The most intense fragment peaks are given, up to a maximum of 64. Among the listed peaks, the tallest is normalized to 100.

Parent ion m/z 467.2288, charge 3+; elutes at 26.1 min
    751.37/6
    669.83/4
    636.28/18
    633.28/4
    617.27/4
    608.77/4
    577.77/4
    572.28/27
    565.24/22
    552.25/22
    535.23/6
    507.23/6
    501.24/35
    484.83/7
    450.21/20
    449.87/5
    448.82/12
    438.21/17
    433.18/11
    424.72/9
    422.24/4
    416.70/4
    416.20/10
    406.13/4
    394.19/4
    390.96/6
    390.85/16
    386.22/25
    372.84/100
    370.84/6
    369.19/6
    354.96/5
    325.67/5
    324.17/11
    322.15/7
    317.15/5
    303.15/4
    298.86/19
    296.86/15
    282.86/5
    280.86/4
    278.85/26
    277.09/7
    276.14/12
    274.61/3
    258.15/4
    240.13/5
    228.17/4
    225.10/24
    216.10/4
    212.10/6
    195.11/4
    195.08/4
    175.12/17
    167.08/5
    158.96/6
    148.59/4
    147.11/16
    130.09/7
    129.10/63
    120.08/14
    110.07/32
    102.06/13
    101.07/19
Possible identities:
1. HSVNNPNSQFQK - very strong, 99%
PTMs: none
Elemental formula: C59H90N20O20
Monoisotopic mass: 1398.6640 Da
Error: +0.4 ppm
Explained intensity: 33%
Bond coverage: 7 of 11
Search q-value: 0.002
Source protein: Sterol carrier protein 2 (SCP2, A0ABI7ZBT2)
Order not shown by the fragments: H1-S2, N7-Q9, F10-Q11
Matched peaks: {"immonium Q": 101.07, "immonium H": 110.07, "immonium F": 120.08, "y1-18": 129.10, "y1-17": 130.09, "y1": 147.11, "b2": 225.10, "y2-17": 258.15, "b3": 324.17, "y7-17^2": 416.20, "y3": 422.24, "y7^2": 424.72, "b4": 438.21, "b5-17": 535.23, "b5": 552.25, "y6": 751.37}

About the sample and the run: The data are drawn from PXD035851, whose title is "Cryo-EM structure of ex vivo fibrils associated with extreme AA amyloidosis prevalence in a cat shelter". The sample was sourced from Felis catus. Recorded for this sample: strain: domestic short hair; material: kidney; health: AA amyloidosis with renal failure; setting: animal shelter. Protein cleavage by trypsin. Which instrument and fragmentation? Q Exactive and HCD.